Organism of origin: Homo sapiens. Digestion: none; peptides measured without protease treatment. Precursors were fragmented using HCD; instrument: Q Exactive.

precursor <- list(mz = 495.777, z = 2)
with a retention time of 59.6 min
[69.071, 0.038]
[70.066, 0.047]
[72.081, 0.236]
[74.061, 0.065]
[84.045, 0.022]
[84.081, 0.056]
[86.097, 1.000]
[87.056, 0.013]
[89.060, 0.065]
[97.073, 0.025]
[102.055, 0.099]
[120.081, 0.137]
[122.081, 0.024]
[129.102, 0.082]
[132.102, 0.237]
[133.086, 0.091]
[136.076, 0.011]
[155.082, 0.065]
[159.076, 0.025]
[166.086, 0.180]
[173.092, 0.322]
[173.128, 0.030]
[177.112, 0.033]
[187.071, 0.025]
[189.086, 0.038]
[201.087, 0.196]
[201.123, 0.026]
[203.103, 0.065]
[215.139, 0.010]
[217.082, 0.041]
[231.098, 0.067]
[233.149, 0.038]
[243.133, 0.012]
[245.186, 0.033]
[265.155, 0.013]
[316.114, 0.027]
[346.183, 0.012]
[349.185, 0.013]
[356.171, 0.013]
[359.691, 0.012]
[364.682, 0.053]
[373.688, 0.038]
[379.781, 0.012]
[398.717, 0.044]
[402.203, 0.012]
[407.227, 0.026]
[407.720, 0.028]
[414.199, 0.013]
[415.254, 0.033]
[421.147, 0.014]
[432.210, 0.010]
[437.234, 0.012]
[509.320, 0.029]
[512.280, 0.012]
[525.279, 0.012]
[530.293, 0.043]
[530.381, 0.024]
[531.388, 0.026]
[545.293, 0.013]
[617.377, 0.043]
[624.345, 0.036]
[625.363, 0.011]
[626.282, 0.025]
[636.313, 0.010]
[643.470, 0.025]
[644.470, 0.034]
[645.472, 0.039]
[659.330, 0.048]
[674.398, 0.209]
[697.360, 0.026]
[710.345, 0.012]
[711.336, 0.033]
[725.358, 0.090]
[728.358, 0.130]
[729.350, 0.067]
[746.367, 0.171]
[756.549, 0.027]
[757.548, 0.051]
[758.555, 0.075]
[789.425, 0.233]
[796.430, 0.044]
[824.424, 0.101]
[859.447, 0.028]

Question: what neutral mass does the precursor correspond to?
First m/z − 1.00728, then × 2: 989.539 Da.

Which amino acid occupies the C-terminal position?
That is leucine or isoleucine (L/I).

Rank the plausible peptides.
* SEKSINSIL: 0.99

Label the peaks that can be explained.
E-H2O immonium 84.045, K-NH3 immonium 84.081, L/I immonium 86.097, N immonium 87.056, E immonium 102.055, y1 132.102, a2 189.086, b2 217.082, y2 245.186, b7-H2O^2 364.682, b7^2 373.688, b4-H2O 414.199, b4 432.210, b5 545.293, b6 659.330, b7-H2O 728.358, b7 746.367, b8 859.447

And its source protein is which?
COP9 signalosome complex subunit 2 (COPS2, P61201), residues 108 to 116.

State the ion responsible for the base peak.
m/z 86.097 corresponds to L/I immonium, i.e. the immonium ion of leucine or isoleucine.

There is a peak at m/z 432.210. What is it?
What appears at m/z 432.210 is b4, namely the first 4 residues (SEKS), charge 1+.

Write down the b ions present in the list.
b2, b4, b5, b6, b7 and b8.